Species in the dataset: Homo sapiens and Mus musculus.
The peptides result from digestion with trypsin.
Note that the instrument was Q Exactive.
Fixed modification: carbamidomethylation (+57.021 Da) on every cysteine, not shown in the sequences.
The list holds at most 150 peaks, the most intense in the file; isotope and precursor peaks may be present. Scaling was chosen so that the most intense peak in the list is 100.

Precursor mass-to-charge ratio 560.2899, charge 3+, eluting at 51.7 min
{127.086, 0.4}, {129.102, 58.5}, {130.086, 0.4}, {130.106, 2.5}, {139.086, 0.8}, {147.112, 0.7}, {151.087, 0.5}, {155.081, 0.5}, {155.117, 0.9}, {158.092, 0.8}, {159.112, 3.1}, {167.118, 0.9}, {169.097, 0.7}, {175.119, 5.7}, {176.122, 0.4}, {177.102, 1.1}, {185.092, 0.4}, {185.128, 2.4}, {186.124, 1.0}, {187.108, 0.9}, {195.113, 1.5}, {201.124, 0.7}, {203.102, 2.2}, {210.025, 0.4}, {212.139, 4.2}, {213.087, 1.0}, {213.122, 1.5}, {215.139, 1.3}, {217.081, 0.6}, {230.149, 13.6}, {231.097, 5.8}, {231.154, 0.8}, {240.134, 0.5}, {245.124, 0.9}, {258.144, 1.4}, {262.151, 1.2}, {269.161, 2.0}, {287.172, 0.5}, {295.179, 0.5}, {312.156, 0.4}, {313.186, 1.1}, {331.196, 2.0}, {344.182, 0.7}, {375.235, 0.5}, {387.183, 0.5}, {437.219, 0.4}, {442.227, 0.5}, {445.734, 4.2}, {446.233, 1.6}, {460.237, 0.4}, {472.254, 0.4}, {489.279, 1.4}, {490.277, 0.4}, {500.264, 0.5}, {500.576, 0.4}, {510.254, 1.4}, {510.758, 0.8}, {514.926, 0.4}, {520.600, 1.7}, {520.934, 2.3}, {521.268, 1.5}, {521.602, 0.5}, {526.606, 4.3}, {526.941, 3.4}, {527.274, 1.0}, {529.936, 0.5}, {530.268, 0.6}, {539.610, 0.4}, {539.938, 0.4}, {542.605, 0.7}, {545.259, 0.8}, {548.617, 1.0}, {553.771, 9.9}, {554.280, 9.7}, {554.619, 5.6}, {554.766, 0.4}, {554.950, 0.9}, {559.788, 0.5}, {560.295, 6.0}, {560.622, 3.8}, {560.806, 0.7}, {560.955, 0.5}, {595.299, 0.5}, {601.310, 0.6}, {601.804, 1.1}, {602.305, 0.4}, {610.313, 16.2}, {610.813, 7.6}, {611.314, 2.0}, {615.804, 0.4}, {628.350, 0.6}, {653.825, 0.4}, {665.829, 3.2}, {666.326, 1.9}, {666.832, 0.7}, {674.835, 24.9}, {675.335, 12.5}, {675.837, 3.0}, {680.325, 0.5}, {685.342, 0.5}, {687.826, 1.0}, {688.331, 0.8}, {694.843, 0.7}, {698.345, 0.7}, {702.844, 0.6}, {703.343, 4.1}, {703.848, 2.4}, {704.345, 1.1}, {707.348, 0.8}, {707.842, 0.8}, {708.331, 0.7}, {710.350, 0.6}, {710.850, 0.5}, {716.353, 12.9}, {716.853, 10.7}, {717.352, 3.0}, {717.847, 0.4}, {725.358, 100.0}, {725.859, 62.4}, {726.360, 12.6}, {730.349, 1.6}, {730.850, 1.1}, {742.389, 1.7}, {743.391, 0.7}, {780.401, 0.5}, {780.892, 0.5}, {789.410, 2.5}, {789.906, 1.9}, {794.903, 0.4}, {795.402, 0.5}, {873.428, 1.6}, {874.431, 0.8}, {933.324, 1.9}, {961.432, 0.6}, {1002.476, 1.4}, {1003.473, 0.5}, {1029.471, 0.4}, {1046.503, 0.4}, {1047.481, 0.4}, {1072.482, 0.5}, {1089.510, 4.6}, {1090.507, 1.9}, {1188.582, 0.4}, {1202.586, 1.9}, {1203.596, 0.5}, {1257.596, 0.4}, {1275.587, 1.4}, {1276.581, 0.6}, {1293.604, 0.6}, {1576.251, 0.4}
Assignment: TKTEISEMNRNISR, probability 0.99
PTMs: none | Elemental formula: C67H119N23O25S | Theoretical neutral mass: 1677.8468 Da | Backbone bonds with an ion: 11 of 13 | Species: Homo sapiens | Precursor neutral mass: 1677.848 Da
Annotation: 175.12 (y1) | 262.15 (y2) | 375.24 (y3) | 489.28 (y4) | 445.73 (y7^2) | 510.25 (y8^2) | 553.77 (y9^2) | 610.31 (y10^2) | 674.84 (y11^2) | 725.36 (y12^2) | 526.61 (y13^3) | 230.15 (b2) | 331.20 (b3) | 460.24 (b4) | 158.09 (y1-NH3) | 245.12 (y2-NH3) | 472.25 (y4-NH3) | 628.35 (y5-NH3) | 742.39 (y6-NH3) | 873.43 (y7-NH3) | 437.22 (y7-NH3^2) | 1002.48 (y8-NH3) | 1089.51 (y9-NH3) | 545.26 (y9-NH3^2) | 1202.59 (y10-NH3) | 601.31 (y10-H2O^2) | 601.80 (y10-NH3^2) | 665.83 (y11-H2O^2) | 716.35 (y12-H2O^2) | 780.40 (y13-H2O^2) | 780.89 (y13-NH3^2) | 212.14 (b2-H2O) | 213.12 (b2-NH3) | 313.19 (b3-H2O) | 442.23 (b4-H2O) | 554.28 (precursor-H2O^3) | 201.12 (internal IS) | 203.10 (internal TE-CO) | 213.09 (internal TE-H2O) | 217.08 (internal SE) | 231.10 (internal TE) | 344.18 (internal TEI) | 176.12 (y1 isotope) | 231.15 (b2 isotope) | 446.23 (y7^2 isotope) | 510.76 (y8^2 isotope) | 526.94 (y13^3 isotope) | 527.27 (y13^3 2nd isotope) | 554.62 (precursor-H2O^3 isotope) | 554.95 (precursor-H2O^3 2nd isotope) | 602.31 (y10-NH3^2 isotope) | 610.81 (y10^2 isotope) | 611.31 (y10^2 2nd isotope) | 666.33 (y11-H2O^2 isotope) | 666.83 (y11-H2O^2 2nd isotope) | 675.34 (y11^2 isotope) | 675.84 (y11^2 2nd isotope) | 716.85 (y12-H2O^2 isotope) | 717.35 (y12-H2O^2 2nd isotope) | 717.85 (y12-H2O^2 3rd isotope) | 725.86 (y12^2 isotope) | 726.36 (y12^2 2nd isotope) | 743.39 (y6-NH3 isotope) | 874.43 (y7-NH3 isotope) | 1003.47 (y8-NH3 isotope) | 1090.51 (y9-NH3 isotope) | 1203.60 (y10-NH3 isotope)